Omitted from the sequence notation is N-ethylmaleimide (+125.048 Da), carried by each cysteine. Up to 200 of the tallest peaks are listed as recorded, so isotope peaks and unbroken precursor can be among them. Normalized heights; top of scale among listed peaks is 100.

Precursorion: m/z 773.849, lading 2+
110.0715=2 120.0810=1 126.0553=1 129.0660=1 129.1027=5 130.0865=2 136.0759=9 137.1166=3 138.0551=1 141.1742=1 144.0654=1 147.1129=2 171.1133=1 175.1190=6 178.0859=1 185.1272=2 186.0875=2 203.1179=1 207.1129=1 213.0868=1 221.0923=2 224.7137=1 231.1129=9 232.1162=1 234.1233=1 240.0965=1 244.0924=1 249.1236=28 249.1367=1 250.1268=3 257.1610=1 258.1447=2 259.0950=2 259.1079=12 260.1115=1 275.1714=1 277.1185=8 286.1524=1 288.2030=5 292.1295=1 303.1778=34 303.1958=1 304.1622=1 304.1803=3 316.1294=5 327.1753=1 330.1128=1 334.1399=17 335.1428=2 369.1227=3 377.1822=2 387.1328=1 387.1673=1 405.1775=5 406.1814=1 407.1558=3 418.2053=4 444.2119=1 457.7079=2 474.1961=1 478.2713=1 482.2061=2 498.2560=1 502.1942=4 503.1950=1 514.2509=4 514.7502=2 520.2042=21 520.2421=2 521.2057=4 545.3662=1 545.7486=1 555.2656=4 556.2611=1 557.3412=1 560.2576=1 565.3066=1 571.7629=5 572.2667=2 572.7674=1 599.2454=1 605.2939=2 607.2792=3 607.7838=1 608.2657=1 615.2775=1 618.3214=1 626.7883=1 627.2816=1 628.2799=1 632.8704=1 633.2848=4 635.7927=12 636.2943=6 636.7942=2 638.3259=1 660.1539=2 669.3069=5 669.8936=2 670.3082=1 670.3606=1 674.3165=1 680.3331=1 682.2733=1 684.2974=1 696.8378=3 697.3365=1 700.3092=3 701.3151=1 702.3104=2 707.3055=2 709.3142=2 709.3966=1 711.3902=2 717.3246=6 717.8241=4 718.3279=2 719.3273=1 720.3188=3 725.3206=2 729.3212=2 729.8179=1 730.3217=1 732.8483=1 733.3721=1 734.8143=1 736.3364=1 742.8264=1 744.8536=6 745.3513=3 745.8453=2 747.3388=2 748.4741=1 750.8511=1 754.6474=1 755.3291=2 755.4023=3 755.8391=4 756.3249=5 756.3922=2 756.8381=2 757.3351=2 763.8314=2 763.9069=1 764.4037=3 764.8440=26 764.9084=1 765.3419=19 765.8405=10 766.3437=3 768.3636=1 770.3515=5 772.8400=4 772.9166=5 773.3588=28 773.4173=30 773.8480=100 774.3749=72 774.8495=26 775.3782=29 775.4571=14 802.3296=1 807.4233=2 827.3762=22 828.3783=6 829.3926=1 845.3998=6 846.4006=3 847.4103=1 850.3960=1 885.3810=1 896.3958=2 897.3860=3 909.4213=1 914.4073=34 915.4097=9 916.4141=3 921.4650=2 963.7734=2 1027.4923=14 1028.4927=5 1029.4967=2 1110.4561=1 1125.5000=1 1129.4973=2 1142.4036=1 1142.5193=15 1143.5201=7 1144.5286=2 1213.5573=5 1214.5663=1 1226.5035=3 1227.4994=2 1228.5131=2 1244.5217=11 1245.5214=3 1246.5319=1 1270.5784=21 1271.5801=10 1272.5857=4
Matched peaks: H immonium (110.0715) | int(GA) (129.0660) | Y immonium (136.0759) | y1 (175.1190) | int(YG) (221.0923) | int(DQ) (244.0924) | a2 (249.1236) | a2 13C (250.1268) | int(LSG) (258.1447) | b2-18 (259.1079) | b2-18 13C (260.1115) | b2 (277.1185) | y2-17 (286.1524) | int(YGA) (292.1295) | y2 (303.1778) | y2 13C (304.1803) | b3-18 (316.1294) | b3 (334.1399) | b3 13C (335.1428) | a4 (377.1822) | b4-18 (387.1673) | b4 (405.1775) | b4 13C (406.1814) | int(YGAD) (407.1558) | y3 (418.2053) | y8^2 (457.7079) | b5-18 (502.1942) | b5-18 13C (503.1950) | y9^2 (514.2509) | y9^2 13C (514.7502) | b5 (520.2042) | b5 13C (521.2057) | y4 (555.2656) | y10^2 (571.7629) | y10^2 13C (572.2667) | y10^2 13C2 (572.7674) | a6 (605.2939) | y11^2 (607.2792) | y11^2 13C (607.7838) | b6-18 (615.2775) | y12-18^2 (626.7883) | y12-17^2 (627.2816) | b6 (633.2848) | y12^2 (635.7927) | y12^2 13C (636.2943) | y12^2 13C2 (636.7942) | y5 (669.3069) | y5 13C (670.3082) | b7-18 (702.3104) | y13^2 (717.3246) | y13^2 13C (717.8241) | y13^2 13C2 (718.3279) | b7 (720.3188) | precursor-18^2 (764.8440) | precursor-18^2 13C (765.3419) | precursor-18^2 13C2 (765.8405) | precursor-18^2 13C3 (766.3437) | y6 (770.3515) | precursor^2 (773.8480) | y7 (827.3762) | y7 13C (828.3783) | y8-18 (896.3958) | y8-17 (897.3860) | y8 (914.4073) | y8 13C (915.4097) | y8 13C2 (916.4141) | y9 (1027.4923) | y9 13C (1028.4927) | y9 13C2 (1029.4967) | y10-17 (1125.5000) | b11 (1129.4973) | y10 (1142.5193) | y10 13C (1143.5201) | y10 13C2 (1144.5286) | y11 (1213.5573) | y11 13C (1214.5663) | b12-18 (1226.5035) | b12-18 13C (1227.4994) | b12-18 13C2 (1228.5131) | b12 (1244.5217) | b12 13C (1245.5214) | b12 13C2 (1246.5319) | y12 (1270.5784) | y12 13C (1271.5801) | y12 13C2 (1272.5857)
Call: [Acetyl]-AYGADLSGTNHDQR, likely
Neutral mass: 1545.683 Da

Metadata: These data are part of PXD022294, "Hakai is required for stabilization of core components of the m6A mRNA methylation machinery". Sample source (organism): Drosophila melanogaster. Sample details: strain: S2R+; material: cells; silac mix: Hakai knockdown (heavy) vs lacZ control knockdown (light), forward. Peptides were produced with trypsin as the protease. Fragment spectra were generated by HCD and measured on Q Exactive Plus.